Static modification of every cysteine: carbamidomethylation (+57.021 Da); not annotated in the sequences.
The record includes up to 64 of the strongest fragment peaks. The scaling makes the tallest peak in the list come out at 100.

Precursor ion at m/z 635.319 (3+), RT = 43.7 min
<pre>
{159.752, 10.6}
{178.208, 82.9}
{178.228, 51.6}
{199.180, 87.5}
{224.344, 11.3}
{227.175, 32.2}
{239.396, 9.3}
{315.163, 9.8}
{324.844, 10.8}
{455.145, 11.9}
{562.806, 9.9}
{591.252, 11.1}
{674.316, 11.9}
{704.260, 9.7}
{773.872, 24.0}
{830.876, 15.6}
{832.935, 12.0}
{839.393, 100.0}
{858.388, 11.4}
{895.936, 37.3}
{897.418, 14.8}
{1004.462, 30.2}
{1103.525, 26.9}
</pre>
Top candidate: IIMADKEVGNK[GG]EDAEK
ID confidence: 0.80
Close rivals: IIMADKEVGNKEDAEK[GG], 0.10
The site of the modification is ambiguous.
Observed mass: 1902.935 Da
Labelled peaks, taking the likeliest candidate:
| m/z | ion |
|---|---|
| 199.18 | a(2) |
| 227.18 | b(2) |
| 591.25 | y(5) |
| 773.87 | y(13)(2+) |
| 830.88 | y(14)-17(2+) |
| 839.39 | y(14)(2+) |
| 895.94 | y(15)(2+) |
| 1004.46 | y(8) |
| 1103.53 | y(9) |

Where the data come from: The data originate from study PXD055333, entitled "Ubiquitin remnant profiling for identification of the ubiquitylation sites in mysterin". The sample was taken from Homo sapiens. Sample details: strain: HEK293T; material: cells; genotype: mysterin RING finger mutant (H4014N) overexpression; extract: K-ε-GG ubiquitin remnant peptide enrichment. The protein sample was treated with trypsin for digestion. Spectra from Orbitrap Fusion Lumos, fragmentation method HCD.